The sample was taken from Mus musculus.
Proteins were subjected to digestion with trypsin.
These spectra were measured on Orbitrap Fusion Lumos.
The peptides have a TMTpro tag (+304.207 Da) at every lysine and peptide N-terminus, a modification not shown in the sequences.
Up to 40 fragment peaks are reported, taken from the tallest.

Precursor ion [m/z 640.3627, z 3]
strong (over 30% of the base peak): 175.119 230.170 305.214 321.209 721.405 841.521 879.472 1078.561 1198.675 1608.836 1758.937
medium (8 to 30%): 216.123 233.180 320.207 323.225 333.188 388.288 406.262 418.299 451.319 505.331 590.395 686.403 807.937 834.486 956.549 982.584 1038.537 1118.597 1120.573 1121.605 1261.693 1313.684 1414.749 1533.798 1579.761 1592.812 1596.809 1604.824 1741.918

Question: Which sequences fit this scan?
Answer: {"TVTDLEN[Deamidated]AYKR": 0.99}

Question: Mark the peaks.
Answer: 175.119 y1 +R; 841.521 y4 +AYK; 956.549 y5 +N[Deamidated]; 1198.675 y7 +LE; 1414.749 y9 +TD; 406.262 b1 +T; 505.331 b2 +V; 721.405 b4 +TD; 834.486 b5 +L; 1078.561 b7 +EN[Deamidated]; 590.395 y2-NH3; 305.214 intact tag

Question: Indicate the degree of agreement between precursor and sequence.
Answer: Compared with the calculated m/z (640.3625), the error amounts to +0.3 ppm.

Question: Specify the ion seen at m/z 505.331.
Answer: m/z 505.331 is b2: the first 2 residues (TV), charge 1+.

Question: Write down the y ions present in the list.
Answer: y1, y4, y5, y7 and y9.

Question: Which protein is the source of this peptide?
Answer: Beta-hexosaminidase subunit beta (Hexb, P20060), residues 497 to 507.